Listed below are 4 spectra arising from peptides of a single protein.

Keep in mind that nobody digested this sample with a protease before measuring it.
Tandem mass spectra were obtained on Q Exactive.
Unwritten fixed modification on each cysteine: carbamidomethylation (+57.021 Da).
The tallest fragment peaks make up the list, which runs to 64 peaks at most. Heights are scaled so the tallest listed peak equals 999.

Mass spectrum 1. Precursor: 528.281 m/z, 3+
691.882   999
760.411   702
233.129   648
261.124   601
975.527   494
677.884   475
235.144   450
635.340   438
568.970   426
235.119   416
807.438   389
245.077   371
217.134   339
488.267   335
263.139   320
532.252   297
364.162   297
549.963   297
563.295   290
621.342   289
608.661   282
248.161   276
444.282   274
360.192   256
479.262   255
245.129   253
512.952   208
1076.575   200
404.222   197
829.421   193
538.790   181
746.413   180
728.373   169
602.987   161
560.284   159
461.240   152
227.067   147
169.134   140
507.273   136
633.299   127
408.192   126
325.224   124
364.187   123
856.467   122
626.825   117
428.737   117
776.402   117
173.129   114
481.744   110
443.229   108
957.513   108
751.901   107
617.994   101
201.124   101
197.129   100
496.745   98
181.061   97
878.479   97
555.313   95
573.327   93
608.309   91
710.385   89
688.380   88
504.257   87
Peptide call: FPYVTPAPHEPVKT
Posterior probability: 0.99
Annotated peaks:
691.882   999 "?"
760.411   702 "?"
233.129   648 "?"
261.124   601 "?"
975.527   494 "y9"
677.884   475 "?"
235.144   450 "?"
635.340   438 "?"
568.970   426 "?"
235.119   416 "?"
807.438   389 "y7"
245.077   371 "?"
217.134   339 "a2"
488.267   335 "y9++"
263.139   320 "?"
532.252   297 "internal-PAPHE"
364.162   297 "internal-PHE"
549.963   297 "?"
563.295   290 "?"
621.342   289 "?"
608.661   282 "?"
248.161   276 "y2"
444.282   274 "y4"
360.192   256 "internal-PYV"
479.262   255 "y9-H2O++"
245.129   253 "b2"
512.952   208 "?"
1076.575   200 "y10"
404.222   197 "y7++"
829.421   193 "?"
538.790   181 "y10++"
746.413   180 "?"
728.373   169 "?"
602.987   161 "?"
560.284   159 "internal-PHEPV"
461.240   152 "internal-PYVT"
227.067   147 "?"
169.134   140 "?"
507.273   136 "?"
633.299   127 "?"
408.192   126 "b3"
325.224   124 "internal-PVK"
364.187   123 "internal-YVT"
856.467   122 "?"
626.825   117 "?"
428.737   117 "?"
776.402   117 "b7"
173.129   114 "?"
481.744   110 "?"
443.229   108 "?"
957.513   108 "y9-H2O"
751.901   107 "?"
617.994   101 "?"
201.124   101 "?"
197.129   100 "?"
496.745   98 "?"
181.061   97 "?"
878.479   97 "y8"
555.313   95 "y5-H2O"
573.327   93 "y5"
608.309   91 "b5"
710.385   89 "y6"
688.380   88 "internal-PHEPVK"
504.257   87 "?"

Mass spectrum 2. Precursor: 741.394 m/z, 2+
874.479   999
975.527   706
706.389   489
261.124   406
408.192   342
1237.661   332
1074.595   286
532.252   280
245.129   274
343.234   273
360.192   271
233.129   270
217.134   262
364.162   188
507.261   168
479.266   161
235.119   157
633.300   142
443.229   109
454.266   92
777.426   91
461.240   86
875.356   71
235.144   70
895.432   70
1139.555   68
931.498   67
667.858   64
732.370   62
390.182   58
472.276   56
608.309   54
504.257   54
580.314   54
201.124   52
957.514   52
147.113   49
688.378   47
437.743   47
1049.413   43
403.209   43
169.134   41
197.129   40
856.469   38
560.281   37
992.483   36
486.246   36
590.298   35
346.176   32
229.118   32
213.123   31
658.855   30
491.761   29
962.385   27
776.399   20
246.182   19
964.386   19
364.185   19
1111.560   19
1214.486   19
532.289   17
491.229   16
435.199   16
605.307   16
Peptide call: FPYVTPAPHEPVK
Posterior probability: 0.99
Annotated peaks:
874.479   999 "y8"
975.527   706 "y9"
706.389   489 "y6"
261.124   406 "internal-PY"
408.192   342 "b3"
1237.661   332 "y11"
1074.595   286 "y10"
532.252   280 "internal-PAPHE"
245.129   274 "b2"
343.234   273 "y3"
360.192   271 "internal-PYV"
233.129   270 "internal-PY-CO"
217.134   262 "a2"
364.162   188 "internal-PHE"
507.261   168 "b4"
479.266   161 "y9-H2O++"
235.119   157 "internal-PH"
633.300   142 "?"
443.229   109 "?"
454.266   92 "y4-H2O"
777.426   91 "y7"
461.240   86 "internal-PYVT"
875.356   71 "?"
235.144   70 "?"
895.432   70 "?"
1139.555   68 "b10"
931.498   67 "?"
667.858   64 "y12++"
732.370   62 "?"
390.182   58 "b3-H2O"
472.276   56 "y4"
608.309   54 "b5"
504.257   54 "?"
580.314   54 "a5"
201.124   52 "internal-VT"
957.514   52 "y9-H2O"
147.113   49 "y1"
688.378   47 "y6-H2O"
437.743   47 "y8++"
1049.413   43 "?"
403.209   43 "internal-PAPH"
169.134   41 "internal-PV-CO"
197.129   40 "internal-PV"
856.469   38 "y8-H2O"
560.281   37 "internal-PHEPV"
992.483   36 "?"
486.246   36 "?"
590.298   35 "b5-H2O"
346.176   32 "internal-YVT-H2O"
229.118   32 "?"
213.123   31 "?"
658.855   30 "y12-H2O++"
491.761   29 "?"
962.385   27 "?"
776.399   20 "b7"
246.182   19 "y2"
964.386   19 "?"
364.185   19 "internal-YVT"
1111.560   19 "a10"
1214.486   19 "?"
532.289   17 "?"
491.229   16 "?"
435.199   16 "internal-APHE"
605.307   16 "?"

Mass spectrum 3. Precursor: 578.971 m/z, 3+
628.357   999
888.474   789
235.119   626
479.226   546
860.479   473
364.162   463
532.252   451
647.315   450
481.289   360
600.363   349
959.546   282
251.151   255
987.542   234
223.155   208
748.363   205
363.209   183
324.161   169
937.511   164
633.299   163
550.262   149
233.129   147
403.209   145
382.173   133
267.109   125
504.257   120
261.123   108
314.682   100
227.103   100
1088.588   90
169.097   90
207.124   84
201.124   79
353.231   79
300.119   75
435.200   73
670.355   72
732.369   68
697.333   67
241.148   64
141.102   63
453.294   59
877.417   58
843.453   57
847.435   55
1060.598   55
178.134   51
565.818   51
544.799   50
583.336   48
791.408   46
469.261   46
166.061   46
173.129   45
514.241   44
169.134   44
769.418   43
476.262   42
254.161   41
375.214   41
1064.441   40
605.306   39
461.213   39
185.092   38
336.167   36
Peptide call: RPVQFPYVTPAPHEP
Posterior probability: 0.99
Annotated peaks:
628.357   999 "b5"
888.474   789 "b7"
235.119   626 "internal-PH"
479.226   546 "y4"
860.479   473 "a7"
364.162   463 "y3-H2O"
532.252   451 "y5-H2O"
647.315   450 "y6"
481.289   360 "b4"
600.363   349 "a5"
959.546   282 "a8"
251.151   255 "?"
987.542   234 "b8"
223.155   208 "?"
748.363   205 "y7"
363.209   183 "b6++"
324.161   169 "y6++"
937.511   164 "?"
633.299   163 "?"
550.262   149 "y5"
233.129   147 "internal-PY-CO"
403.209   145 "internal-PAPH"
382.173   133 "y3"
267.109   125 "internal-HE"
504.257   120 "?"
261.123   108 "internal-PY"
314.682   100 "b5++"
227.103   100 "y2-H2O"
1088.588   90 "b9"
169.097   90 "internal-PA"
207.124   84 "internal-PH-CO"
201.124   79 "internal-VT"
353.231   79 "b3"
300.119   75 "?"
435.200   73 "internal-APHE"
670.355   72 "?"
732.369   68 "y13-H2O++"
697.333   67 "?"
241.148   64 "b4++"
141.102   63 "internal-PA-CO"
453.294   59 "a4"
877.417   58 "?"
843.453   57 "?"
847.435   55 "y8"
1060.598   55 "a9"
178.134   51 "?"
565.818   51 "?"
544.799   50 "b9++"
583.336   48 "?"
791.408   46 "?"
469.261   46 "?"
166.061   46 "?"
173.129   45 "internal-VT-CO"
514.241   44 "?"
169.134   44 "?"
769.418   43 "?"
476.262   42 "?"
254.161   41 "b2"
375.214   41 "?"
1064.441   40 "?"
605.306   39 "?"
461.213   39 "y4-H2O"
185.092   38 "?"
336.167   36 "?"

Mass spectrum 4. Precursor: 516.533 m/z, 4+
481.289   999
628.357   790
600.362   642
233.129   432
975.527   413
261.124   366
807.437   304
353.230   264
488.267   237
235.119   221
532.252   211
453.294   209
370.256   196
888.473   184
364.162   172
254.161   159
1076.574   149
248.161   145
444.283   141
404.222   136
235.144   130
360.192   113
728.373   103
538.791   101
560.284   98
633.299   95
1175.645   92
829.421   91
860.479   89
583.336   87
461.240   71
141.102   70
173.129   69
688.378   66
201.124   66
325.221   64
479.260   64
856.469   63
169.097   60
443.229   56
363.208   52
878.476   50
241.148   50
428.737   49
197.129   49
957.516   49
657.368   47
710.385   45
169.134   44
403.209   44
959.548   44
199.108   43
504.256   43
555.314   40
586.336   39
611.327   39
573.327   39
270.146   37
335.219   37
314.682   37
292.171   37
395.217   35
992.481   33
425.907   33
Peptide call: RPVQFPYVTPAPHEPVKT
Posterior probability: 0.99
Annotated peaks:
481.289   999 "b4"
628.357   790 "b5"
600.362   642 "a5"
233.129   432 "internal-PY-CO"
975.527   413 "y9"
261.124   366 "internal-PY"
807.437   304 "y7"
353.230   264 "b3"
488.267   237 "y9++"
235.119   221 "internal-PH"
532.252   211 "internal-PAPHE"
453.294   209 "a4"
370.256   196 "?"
888.473   184 "b7"
364.162   172 "internal-PHE"
254.161   159 "b2"
1076.574   149 "y10"
248.161   145 "y2"
444.283   141 "y4"
404.222   136 "y7++"
235.144   130 "?"
360.192   113 "internal-PYV"
728.373   103 "?"
538.791   101 "y10++"
560.284   98 "internal-PHEPV"
633.299   95 "?"
1175.645   92 "y11"
829.421   91 "?"
860.479   89 "a7"
583.336   87 "?"
461.240   71 "internal-PYVT"
141.102   70 "internal-PA-CO"
173.129   69 "internal-VT-CO"
688.378   66 "prec+++"
201.124   66 "internal-VT"
325.221   64 "internal-PVK"
479.260   64 "y13+++"
856.469   63 "?"
169.097   60 "internal-PA"
443.229   56 "?"
363.208   52 "b6++"
878.476   50 "y8"
241.148   50 "b4++"
428.737   49 "?"
197.129   49 "internal-PV"
957.516   49 "y9-H2O"
657.368   47 "?"
710.385   45 "y6"
169.134   44 "internal-PV-CO"
403.209   44 "internal-PAPH"
959.548   44 "?"
199.108   43 "internal-TP"
504.256   43 "?"
555.314   40 "y5-H2O"
586.336   39 "?"
611.327   39 "b5-NH3"
573.327   39 "y5"
270.146   37 "internal-TPA"
335.219   37 "b3-H2O"
314.682   37 "b5++"
292.171   37 "?"
395.217   35 "y7-H2O++"
992.481   33 "?"
425.907   33 "?"

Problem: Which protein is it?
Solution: E3 ubiquitin-protein ligase MGRN1 (Mgrn1, Q9D074, Mus musculus).

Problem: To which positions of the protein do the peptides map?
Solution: RPVQFPYVTPAPHEP (66-80), RPVQFPYVTPAPHEPVKT (66-83), FPYVTPAPHEPVK (70-82), FPYVTPAPHEPVKT (70-83).

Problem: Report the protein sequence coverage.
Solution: 3% coverage, from 18 of 532 residues.